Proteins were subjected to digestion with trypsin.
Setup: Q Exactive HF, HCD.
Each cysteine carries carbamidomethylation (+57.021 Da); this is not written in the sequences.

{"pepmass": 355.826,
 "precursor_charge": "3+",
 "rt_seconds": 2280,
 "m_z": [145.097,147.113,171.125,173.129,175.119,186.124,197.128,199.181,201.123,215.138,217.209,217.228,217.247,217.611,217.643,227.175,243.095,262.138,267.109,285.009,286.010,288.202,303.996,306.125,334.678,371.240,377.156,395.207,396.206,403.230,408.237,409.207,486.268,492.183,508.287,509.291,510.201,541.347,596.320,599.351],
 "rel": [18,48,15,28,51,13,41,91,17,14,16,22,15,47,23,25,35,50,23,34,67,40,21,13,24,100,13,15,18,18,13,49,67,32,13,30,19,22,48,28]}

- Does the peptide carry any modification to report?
  None to report.

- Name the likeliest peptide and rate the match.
  1) EHGADFFDK: 0.99

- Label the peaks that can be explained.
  {"y(2)": 262.138, "y(3)": 409.207, "y(1)": 147.113, "b(5)-H2O": 492.183, "b(2)": 267.109, "b(5)": 510.201, "b(3)-H2O": 306.125, "b(4)-H2O": 377.156}

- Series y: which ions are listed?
  y1, y2 and y3.

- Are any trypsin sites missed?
  None.

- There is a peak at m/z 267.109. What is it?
  That peak, m/z 267.109, is b(2): the first 2 residues (EH), charge 1+.